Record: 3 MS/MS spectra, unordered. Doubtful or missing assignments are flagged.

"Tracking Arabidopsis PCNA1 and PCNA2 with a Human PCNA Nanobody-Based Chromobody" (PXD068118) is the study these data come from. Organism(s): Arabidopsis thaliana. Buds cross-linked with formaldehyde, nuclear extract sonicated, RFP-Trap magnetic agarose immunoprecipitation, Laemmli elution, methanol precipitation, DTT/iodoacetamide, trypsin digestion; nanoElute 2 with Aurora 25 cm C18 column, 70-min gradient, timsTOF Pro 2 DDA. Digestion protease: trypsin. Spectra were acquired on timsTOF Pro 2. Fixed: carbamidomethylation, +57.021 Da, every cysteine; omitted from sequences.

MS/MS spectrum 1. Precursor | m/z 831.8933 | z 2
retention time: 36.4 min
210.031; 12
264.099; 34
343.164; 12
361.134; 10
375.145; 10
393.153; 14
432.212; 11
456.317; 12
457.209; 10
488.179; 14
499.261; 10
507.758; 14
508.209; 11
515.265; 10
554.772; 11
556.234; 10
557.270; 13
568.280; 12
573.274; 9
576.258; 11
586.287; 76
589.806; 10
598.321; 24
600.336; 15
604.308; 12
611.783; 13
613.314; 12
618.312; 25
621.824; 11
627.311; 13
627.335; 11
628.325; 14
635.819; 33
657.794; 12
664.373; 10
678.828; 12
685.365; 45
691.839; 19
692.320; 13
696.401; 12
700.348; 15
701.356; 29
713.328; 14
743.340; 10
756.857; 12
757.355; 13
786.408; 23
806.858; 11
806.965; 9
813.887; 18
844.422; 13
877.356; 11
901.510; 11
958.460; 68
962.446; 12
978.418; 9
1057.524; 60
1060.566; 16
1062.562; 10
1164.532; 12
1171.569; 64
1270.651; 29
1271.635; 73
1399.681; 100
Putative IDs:
- DLRNVSTGDVNVEMN	99%
Calculated mass: 1661.7679 Da
Species: Homo sapiens
Fragment assignments:
210.031; 12 <?>
264.099; 34 <y2>
343.164; 12 <?>
361.134; 10 <STGD internal>
375.145; 10 <?>
393.153; 14 <?>
432.212; 11 <?>
456.317; 12 <?>
457.209; 10 <?>
488.179; 14 <?>
499.261; 10 <b4>
507.758; 14 <?>
508.209; 11 <?>
515.265; 10 <?>
554.772; 11 <?>
556.234; 10 <?>
557.270; 13 <?>
568.280; 12 <?>
573.274; 9 <?>
576.258; 11 <?>
586.287; 76 <b11²⁺>
589.806; 10 <?>
598.321; 24 <b5>
600.336; 15 <?>
604.308; 12 <?>
611.783; 13 <?>
613.314; 12 <?>
618.312; 25 <?>
621.824; 11 <?>
627.311; 13 <b12-NH3²⁺>
627.335; 11 <?>
628.325; 14 <?>
635.819; 33 <b12²⁺>
657.794; 12 <?>
664.373; 10 <?>
678.828; 12 <?>
685.365; 45 <b6>
691.839; 19 <b13-NH3²⁺>
692.320; 13 <?>
696.401; 12 <?>
700.348; 15 <b13²⁺>
701.356; 29 <?>
713.328; 14 <?>
743.340; 10 <?>
756.857; 12 <b14-H2O²⁺>
757.355; 13 <b14-NH3²⁺>
786.408; 23 <b7>
806.858; 11 <?>
806.965; 9 <?>
813.887; 18 <?>
844.422; 13 <?>
877.356; 11 <y8>
901.510; 11 <?>
958.460; 68 <b9>
962.446; 12 <?>
978.418; 9 <y9>
1057.524; 60 <b10>
1060.566; 16 <?>
1062.562; 10 <?>
1164.532; 12 <y11>
1171.569; 64 <b11>
1270.651; 29 <b12>
1271.635; 73 <?>
1399.681; 100 <b13>

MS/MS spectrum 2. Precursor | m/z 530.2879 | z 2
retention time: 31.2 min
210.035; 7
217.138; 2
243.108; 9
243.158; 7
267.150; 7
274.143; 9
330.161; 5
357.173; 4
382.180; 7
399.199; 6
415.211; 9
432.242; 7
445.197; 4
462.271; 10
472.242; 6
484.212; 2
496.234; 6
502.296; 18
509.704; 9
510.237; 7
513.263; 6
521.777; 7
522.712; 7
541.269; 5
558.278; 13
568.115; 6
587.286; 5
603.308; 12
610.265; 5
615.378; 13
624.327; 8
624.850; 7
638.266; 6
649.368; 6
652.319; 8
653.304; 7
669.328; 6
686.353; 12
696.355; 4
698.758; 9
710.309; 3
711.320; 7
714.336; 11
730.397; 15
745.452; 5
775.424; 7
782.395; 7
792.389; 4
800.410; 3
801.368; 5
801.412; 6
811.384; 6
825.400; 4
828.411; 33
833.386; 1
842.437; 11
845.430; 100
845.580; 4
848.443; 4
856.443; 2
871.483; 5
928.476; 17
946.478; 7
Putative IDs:
- TIDDLKNQI	99%
Calculated mass: 1058.5608 Da
Species: Homo sapiens
Fragment assignments:
210.035; 7 <?>
217.138; 2 <?>
243.108; 9 <NQ internal>
243.158; 7 <?>
267.150; 7 <?>
274.143; 9 <?>
330.161; 5 <b3>
357.173; 4 <y3-NH3>
382.180; 7 <?>
399.199; 6 <?>
415.211; 9 <?>
432.242; 7 <?>
445.197; 4 <b4>
462.271; 10 <?>
472.242; 6 <?>
484.212; 2 <?>
496.234; 6 <?>
502.296; 18 <y4>
509.704; 9 <?>
510.237; 7 <?>
513.263; 6 <?>
521.777; 7 <p-NH3²⁺>
522.712; 7 <?>
541.269; 5 <?>
558.278; 13 <b5>
568.115; 6 <?>
587.286; 5 <?>
603.308; 12 <?>
610.265; 5 <?>
615.378; 13 <y5>
624.327; 8 <?>
624.850; 7 <?>
638.266; 6 <?>
649.368; 6 <?>
652.319; 8 <?>
653.304; 7 <?>
669.328; 6 <b6-NH3>
686.353; 12 <?>
696.355; 4 <?>
698.758; 9 <?>
710.309; 3 <?>
711.320; 7 <?>
714.336; 11 <?>
730.397; 15 <y6>
745.452; 5 <?>
775.424; 7 <?>
782.395; 7 <b7-H2O>
792.389; 4 <?>
800.410; 3 <b7>
801.368; 5 <?>
801.412; 6 <?>
811.384; 6 <?>
825.400; 4 <?>
828.411; 33 <y7-NH3>
833.386; 1 <?>
842.437; 11 <?>
845.430; 100 <y7>
845.580; 4 <?>
848.443; 4 <?>
856.443; 2 <?>
871.483; 5 <?>
928.476; 17 <b8>
946.478; 7 <?>

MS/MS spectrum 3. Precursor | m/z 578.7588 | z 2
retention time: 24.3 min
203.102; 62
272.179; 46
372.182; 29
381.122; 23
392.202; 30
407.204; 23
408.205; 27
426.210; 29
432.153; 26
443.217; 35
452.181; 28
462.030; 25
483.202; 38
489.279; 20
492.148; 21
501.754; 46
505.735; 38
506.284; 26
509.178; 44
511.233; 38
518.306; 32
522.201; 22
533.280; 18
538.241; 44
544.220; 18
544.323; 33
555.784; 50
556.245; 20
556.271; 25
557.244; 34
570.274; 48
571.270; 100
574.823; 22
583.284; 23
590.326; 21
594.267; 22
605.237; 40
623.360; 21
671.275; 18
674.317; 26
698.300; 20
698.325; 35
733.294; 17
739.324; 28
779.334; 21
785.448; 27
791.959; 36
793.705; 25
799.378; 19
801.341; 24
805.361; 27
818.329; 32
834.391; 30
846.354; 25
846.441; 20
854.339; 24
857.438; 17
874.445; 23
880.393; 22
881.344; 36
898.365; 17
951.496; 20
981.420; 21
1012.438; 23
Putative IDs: not identified